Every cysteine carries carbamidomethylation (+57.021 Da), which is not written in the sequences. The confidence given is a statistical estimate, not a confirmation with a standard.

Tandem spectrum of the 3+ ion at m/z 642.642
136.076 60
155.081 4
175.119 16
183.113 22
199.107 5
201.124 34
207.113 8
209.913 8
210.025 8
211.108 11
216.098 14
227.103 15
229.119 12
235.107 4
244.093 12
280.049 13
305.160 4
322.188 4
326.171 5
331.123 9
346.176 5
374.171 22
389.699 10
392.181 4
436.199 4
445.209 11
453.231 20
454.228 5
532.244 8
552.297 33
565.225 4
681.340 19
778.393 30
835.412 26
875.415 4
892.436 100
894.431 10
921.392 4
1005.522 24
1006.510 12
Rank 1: EVYASQDQLGGPEVMFR
Match confidence: high, 99%
Modifications: none
Bond coverage: 11 of 16
Measured neutral mass: 1924.904 Da
Order not shown by the fragments: E1-V2, A4-Q8
Matched peaks:
  175.119 y1 +R
  322.188 y2 +F
  453.231 y3 +M
  552.297 y4 +V
  681.340 y5 +E
  778.393 y6 +P
  389.699 y6(2+)
  835.412 y7 +G
  892.436 y8 +G
  1005.522 y9 +L
  229.119 b2 +EV
  392.181 b3 +Y
  921.392 b8
  305.160 y2-NH3
  436.199 y3-NH3
  875.415 y8-NH3
  211.108 b2-H2O
  374.171 b3-H2O
  445.209 b4-H2O
  532.244 b5-H2O
  201.124 a2
  155.081 internal-GP
  199.107 internal-PE-CO
  207.113 internal-YA-CO
  216.098 internal-SQ
  227.103 internal-PE
  235.107 internal-YA
  244.093 internal-QD
  326.171 internal-PEV
  331.123 internal-SQD
  136.076 Imm-Y

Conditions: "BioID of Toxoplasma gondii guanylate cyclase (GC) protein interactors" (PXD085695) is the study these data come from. Species of origin: Toxoplasma gondii RH. For digestion, trypsin was used. The peptides were measured on Q Exactive.